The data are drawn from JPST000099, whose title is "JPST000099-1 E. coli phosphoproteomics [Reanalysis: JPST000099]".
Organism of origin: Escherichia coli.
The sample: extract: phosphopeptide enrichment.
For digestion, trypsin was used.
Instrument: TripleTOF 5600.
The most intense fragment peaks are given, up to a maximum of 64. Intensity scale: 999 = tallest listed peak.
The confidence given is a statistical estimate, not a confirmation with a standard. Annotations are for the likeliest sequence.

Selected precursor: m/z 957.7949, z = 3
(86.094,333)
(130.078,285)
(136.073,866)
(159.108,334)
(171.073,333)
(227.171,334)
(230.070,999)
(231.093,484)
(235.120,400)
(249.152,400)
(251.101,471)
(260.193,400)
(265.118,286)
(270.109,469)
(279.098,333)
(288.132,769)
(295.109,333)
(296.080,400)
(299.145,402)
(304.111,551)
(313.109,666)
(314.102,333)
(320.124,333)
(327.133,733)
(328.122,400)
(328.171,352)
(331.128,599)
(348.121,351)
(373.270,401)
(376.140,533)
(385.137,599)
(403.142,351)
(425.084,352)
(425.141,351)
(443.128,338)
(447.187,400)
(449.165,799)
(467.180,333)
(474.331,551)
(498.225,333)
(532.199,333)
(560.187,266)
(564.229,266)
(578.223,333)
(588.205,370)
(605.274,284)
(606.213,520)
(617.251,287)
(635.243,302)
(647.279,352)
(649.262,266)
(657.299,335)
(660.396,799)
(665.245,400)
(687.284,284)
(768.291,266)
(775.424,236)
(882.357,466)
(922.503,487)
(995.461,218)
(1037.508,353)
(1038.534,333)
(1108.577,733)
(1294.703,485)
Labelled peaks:
260.193 → y2
474.331 → y4
660.396 → y6
775.424 → y7
922.503 → y8
1037.508 → y9
1108.577 → y10
331.128 → b3
313.109 → b3-H2O
314.102 → b3-NH3
606.213 → b5-NH3
768.291 → b6-H2O
882.357 → b7-NH3
320.124 → int FDG
467.180 → int TSDY
86.094 → imm(L/I)
136.073 → imm(Y)
Hits:
1. DNTEYYLLTSDYVSVADFDGETILK [0.90]
PTMs: none
Theoretical neutral mass: 2870.3386 Da
Precursor mass error: +8.5 ppm
Backbone bonds with an ion: 8 of 24
From protein: Fumarate hydratase class I, anaerobic (fumB, P14407)
Organism: Escherichia coli